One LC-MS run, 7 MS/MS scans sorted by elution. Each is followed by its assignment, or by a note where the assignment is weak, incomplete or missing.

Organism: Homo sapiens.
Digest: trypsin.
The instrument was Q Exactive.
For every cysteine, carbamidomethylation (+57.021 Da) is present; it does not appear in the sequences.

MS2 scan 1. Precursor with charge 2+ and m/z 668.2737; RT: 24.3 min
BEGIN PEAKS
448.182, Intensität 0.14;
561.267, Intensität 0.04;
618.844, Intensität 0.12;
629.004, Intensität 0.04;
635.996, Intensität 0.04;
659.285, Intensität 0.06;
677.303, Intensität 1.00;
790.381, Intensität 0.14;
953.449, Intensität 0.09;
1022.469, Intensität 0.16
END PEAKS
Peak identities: 448.182 b4-H3PO4; 561.267 b5-H3PO4; 659.285 y6-H2O; 677.303 y6; 790.381 y7; 953.449 y8; 1022.469 y9-H3PO4
ID: SQS[+79.9663]YIPTSGCR
Estimated probability: 80%
Runners-up: S[+79.9663]QSYIPTSGCR, probability 10%
Positional isomers that this scan does not fully resolve.

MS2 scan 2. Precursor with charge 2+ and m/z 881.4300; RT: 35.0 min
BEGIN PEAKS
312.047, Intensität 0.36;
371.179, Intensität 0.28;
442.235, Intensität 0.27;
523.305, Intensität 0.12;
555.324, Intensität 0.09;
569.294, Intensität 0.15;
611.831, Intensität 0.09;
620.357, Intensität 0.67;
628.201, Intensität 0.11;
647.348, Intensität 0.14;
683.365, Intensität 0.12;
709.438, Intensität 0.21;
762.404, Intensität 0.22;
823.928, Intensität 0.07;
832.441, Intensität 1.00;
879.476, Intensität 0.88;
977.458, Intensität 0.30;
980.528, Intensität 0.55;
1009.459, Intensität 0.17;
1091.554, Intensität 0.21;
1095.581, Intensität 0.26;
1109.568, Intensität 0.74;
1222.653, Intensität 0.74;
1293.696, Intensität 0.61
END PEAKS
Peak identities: 442.235 b5; 555.324 b6; 569.294 y5-H3PO4; 611.831 y11-H3PO4^2+; 647.348 y12-H3PO4^2+; 823.928 y15^2+; 832.441 p-H3PO4^2+; 879.476 y8-H3PO4; 977.458 y8; 980.528 y9-H3PO4; 1095.581 b11; 1109.568 y10-H3PO4; 1222.653 y11-H3PO4; 1293.696 y12-H3PO4
ID: DALAALETPGRPS[+79.9663]QQK
Estimated probability: 90%
Bonds covered: 5 of 15 | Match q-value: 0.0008

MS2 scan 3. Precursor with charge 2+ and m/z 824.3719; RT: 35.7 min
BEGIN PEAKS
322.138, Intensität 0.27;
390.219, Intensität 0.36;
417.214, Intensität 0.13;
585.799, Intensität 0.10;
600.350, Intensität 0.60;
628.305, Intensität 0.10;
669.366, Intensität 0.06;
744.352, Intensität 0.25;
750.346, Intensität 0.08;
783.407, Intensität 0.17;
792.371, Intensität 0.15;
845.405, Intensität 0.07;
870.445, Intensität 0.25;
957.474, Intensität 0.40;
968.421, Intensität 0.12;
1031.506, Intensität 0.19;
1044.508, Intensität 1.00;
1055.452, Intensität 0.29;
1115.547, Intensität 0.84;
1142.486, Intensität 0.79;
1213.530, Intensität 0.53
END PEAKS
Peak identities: 322.138 b3; 417.214 b4-H2O; 600.350 y5; 669.366 y6-H3PO4; 783.407 y7-H3PO4; 870.445 y8-H3PO4; 957.474 y9-H3PO4; 968.421 y8; 1044.508 y10-H3PO4; 1055.452 y9; 1115.547 y11-H3PO4; 1142.486 y10; 1213.530 y11
ID: SFSLASSSNS[+79.9663]PISQR
Estimated probability: 98%
Bonds covered: 6 of 14

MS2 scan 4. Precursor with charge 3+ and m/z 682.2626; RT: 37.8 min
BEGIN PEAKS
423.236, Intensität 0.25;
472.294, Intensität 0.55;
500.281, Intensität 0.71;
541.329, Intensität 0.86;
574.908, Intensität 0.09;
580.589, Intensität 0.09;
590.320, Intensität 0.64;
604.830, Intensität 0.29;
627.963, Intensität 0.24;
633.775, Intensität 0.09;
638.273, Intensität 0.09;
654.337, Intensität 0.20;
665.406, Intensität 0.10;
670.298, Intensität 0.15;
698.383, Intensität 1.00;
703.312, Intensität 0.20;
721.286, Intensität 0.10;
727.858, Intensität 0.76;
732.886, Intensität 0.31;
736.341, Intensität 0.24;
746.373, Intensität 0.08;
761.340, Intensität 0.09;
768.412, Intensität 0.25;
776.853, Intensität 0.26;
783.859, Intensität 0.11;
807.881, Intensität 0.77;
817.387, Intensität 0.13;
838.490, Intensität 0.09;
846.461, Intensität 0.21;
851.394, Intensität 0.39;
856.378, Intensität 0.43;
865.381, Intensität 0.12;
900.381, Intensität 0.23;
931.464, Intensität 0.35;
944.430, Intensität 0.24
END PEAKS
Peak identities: 500.281 y4; 698.383 y6; 703.312 y12-H3PO4^2+; 776.853 y13-H3PO4^2+; 865.381 y7; 900.381 y15-H3PO4^2+
ID: M[+15.9949]SCFS[+79.9663]RPSMS[+79.9663]PTPLDR
Estimated probability: 45%
Runners-up: M[+15.9949]SCFSRPS[+79.9663]MS[+79.9663]PTPLDR, probability 40%
Positional isomers that this scan does not fully resolve.

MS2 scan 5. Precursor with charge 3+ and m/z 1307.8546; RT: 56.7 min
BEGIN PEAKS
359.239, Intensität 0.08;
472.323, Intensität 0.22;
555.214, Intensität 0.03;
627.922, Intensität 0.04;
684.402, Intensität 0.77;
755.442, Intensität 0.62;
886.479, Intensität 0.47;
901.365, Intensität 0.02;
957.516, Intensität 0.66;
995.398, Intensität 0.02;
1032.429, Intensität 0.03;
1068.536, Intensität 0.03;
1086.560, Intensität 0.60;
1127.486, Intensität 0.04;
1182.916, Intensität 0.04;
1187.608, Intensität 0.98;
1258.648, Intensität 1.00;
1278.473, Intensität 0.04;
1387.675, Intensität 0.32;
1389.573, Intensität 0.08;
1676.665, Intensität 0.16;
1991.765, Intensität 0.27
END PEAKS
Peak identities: 359.239 y3; 472.323 y4; 684.402 y6; 755.442 y7; 886.479 y8; 957.516 y9; 1068.536 y10-H2O; 1086.560 y10; 1127.486 b10; 1187.608 y11; 1258.648 y12; 1387.675 y13; 1389.573 b12; 1676.665 b15; 1991.765 b18
ID: IDEPSTPYHSMMGDDEDACS[+79.9663]DTEATEAMAPDILAR
Estimated probability: 80%
Runners-up: IDEPSTPYHSMMGDDEDACSDT[+79.9663]EATEAMAPDILAR, probability 5%
Positional isomers that this scan does not fully resolve.

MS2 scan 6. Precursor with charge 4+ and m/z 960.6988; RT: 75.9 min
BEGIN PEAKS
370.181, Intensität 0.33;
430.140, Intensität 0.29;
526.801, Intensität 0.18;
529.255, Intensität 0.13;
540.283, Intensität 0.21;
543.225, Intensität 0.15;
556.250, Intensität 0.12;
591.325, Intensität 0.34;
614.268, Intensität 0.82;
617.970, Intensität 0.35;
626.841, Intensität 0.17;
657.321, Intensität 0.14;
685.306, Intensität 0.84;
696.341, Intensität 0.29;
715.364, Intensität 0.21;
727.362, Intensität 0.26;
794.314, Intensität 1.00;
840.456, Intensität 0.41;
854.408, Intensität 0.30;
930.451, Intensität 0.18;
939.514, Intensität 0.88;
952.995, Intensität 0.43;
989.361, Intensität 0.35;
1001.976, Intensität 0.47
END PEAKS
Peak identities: 715.364 y7; 727.362 b8; 840.456 b9; 939.514 b10
ID: VAGEGALELVLEAAGAPTSTAAPEAGEDEGPPS[+79.9663]PGKTEPS
Estimated probability: 55%

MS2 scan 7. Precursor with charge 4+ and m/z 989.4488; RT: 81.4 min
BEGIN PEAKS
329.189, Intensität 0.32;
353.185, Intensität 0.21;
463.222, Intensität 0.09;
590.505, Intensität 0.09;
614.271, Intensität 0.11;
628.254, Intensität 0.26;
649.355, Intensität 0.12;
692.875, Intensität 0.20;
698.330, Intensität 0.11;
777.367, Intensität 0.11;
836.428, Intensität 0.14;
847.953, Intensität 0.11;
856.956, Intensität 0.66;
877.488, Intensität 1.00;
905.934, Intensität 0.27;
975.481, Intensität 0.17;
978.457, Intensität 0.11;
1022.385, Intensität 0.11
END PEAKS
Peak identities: 329.189 y3; 649.355 y13-H3PO4^2+; 698.330 y13^2+; 777.367 y15^2+; 856.956 y18-H3PO4^2+; 877.488 y9-H3PO4; 905.934 y18^2+
ID: [-17.0265]-QIQPS[+79.9663]PPWSYDQSYQYLGSIASPSVHPATPIS[+79.9663]PGR
Estimated probability: 30%
Runners-up: [-17.0265]-QIQPS[+79.9663]PPWSYDQSYQYLGSIASPSVHPAT[+79.9663]PISPGR, probability 10%; [-17.0265]-QIQPSPPWS[+79.9663]YDQSYQYLGSIASPSVHPATPIS[+79.9663]PGR, probability 5%
Positional isomers that this scan does not fully resolve.